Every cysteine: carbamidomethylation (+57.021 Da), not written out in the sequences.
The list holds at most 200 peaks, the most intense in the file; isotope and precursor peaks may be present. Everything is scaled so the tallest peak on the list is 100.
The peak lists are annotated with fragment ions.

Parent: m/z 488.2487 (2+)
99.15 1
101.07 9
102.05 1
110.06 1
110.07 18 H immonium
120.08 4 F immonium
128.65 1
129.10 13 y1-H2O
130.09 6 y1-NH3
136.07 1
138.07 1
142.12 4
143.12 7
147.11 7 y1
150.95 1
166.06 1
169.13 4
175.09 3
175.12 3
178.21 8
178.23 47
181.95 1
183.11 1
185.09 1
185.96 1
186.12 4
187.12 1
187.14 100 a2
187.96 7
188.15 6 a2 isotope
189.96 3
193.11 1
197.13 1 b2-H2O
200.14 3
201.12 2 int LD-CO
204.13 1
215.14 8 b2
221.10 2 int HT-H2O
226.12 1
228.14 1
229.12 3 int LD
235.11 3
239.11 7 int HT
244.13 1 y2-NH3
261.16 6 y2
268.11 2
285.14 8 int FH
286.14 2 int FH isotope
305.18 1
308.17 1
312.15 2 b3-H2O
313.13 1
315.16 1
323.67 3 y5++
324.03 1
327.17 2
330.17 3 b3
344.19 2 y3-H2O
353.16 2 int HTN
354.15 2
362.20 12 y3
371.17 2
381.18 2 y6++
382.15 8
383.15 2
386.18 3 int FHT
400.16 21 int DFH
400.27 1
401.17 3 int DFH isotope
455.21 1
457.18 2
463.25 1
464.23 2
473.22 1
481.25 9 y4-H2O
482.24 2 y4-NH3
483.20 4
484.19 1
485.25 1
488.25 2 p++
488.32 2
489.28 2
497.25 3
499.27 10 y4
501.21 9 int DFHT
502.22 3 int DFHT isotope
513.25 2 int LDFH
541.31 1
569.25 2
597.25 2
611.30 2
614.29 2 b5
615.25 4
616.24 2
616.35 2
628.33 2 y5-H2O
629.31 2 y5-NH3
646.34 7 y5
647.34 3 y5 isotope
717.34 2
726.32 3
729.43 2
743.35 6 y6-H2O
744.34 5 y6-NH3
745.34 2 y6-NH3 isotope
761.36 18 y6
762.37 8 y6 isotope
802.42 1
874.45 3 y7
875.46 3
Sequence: TLDFHTNK, 99%
Modified residues: none
Calculated mass: 974.4821 Da
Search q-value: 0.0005
Peptide ends: one end was not made by the enzyme
Residues whose order the peaks leave open: none

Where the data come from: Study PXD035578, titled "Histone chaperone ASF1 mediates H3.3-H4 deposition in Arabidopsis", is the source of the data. Sample origin: Arabidopsis thaliana. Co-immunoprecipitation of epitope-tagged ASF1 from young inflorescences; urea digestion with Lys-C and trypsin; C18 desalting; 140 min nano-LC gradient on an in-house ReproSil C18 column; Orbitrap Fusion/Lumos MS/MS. Experimental condition: strain: Col-0; method: IP-MS, 140 min gradient, Orbitrap. Protease: trypsin. Fragmentation type: HCD.